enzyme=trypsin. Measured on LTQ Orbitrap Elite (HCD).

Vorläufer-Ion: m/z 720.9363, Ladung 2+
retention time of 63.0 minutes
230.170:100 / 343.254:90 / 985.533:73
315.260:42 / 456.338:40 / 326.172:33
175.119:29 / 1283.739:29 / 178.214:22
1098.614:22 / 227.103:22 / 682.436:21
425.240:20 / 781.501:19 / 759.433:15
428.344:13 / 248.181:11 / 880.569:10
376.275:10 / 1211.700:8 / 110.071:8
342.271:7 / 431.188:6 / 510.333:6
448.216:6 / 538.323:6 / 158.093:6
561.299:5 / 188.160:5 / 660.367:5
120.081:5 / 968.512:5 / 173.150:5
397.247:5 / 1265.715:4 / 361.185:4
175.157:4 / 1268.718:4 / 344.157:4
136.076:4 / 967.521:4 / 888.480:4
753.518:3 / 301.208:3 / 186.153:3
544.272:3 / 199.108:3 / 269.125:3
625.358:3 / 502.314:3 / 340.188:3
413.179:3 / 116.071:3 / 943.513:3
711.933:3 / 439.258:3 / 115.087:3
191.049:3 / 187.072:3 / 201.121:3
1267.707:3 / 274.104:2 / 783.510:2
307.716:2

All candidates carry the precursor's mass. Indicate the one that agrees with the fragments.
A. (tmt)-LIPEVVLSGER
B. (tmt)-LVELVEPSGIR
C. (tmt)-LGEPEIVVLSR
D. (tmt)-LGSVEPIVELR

Candidate A, (tmt)-LIPEVVLSGER. b and y ion matches: 14 for A, 4 for B, 3 for C and 3 for D.

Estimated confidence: 0.99
Annotation: {"230.170": "whole tag", "343.254": "b(1)", "985.533": "y(9)", "315.260": "a(1)", "456.338": "b(2)", "326.172": "PEV internal", "175.119": "y(1)", "1098.614": "y(10)", "227.103": "PE internal", "682.436": "b(4)", "425.240": "PEVV internal", "781.501": "b(5)", "759.433": "y(7)", "428.344": "a(2)", "880.569": "b(6)", "431.188": "y(4)-NH3", "448.216": "y(4)", "538.323": "PEVVL internal", "158.093": "y(1)-NH3", "561.299": "y(5)", "660.367": "y(6)", "968.512": "y(9)-NH3", "361.185": "y(3)", "344.157": "y(3)-NH3", "967.521": "y(9)-H2O", "888.480": "y(8)", "544.272": "y(5)-NH3", "199.108": "PE-CO internal", "625.358": "PEVVLS internal", "340.188": "IPE internal", "711.933": "parent-H2O 2+", "439.258": "IPEV internal", "187.072": "GE internal", "274.104": "SGE internal"}